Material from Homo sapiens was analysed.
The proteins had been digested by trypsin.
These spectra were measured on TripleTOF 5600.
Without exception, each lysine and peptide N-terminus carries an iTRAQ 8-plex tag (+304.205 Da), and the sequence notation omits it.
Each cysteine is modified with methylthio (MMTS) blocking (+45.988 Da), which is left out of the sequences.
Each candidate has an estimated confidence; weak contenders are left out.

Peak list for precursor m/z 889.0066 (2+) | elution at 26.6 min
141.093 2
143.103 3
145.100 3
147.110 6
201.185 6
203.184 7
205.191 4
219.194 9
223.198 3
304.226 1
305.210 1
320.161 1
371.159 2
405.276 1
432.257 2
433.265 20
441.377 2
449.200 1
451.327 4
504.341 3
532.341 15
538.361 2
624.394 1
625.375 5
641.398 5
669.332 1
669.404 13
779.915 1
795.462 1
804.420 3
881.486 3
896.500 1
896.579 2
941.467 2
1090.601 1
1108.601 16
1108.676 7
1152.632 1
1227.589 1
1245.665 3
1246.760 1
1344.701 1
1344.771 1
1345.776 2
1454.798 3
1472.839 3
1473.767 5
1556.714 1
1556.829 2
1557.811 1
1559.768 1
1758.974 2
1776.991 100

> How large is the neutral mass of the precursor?
1775.999 Da, which is the difference m/z − 1.00728 multiplied by 2.

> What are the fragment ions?
* 371.159 = internal-PDTG
* 405.276 = a1
* 433.265 = b1
* 451.327 = y1
* 504.341 = a2
* 532.341 = b2
* 538.361 = y2
* 625.375 = y3
* 641.398 = a3
* 669.404 = b3
* 881.486 = b5
* 1090.601 = y8-H2O
* 1108.601 = y8
* 1152.632 = b8
* 1245.665 = y9

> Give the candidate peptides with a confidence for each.
1. QVHPDTGISSK, probability 0.99

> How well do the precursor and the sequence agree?
Error in ppm: -0.3 (calculated m/z 889.0068).

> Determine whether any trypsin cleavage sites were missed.
Zero.

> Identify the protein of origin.
Histone H2B type 3-B (H2BC26, Q8N257), residues 48 to 58 (not unique: other genes encoding it, 14).

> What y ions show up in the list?
y1, y2, y3, y8 and y9.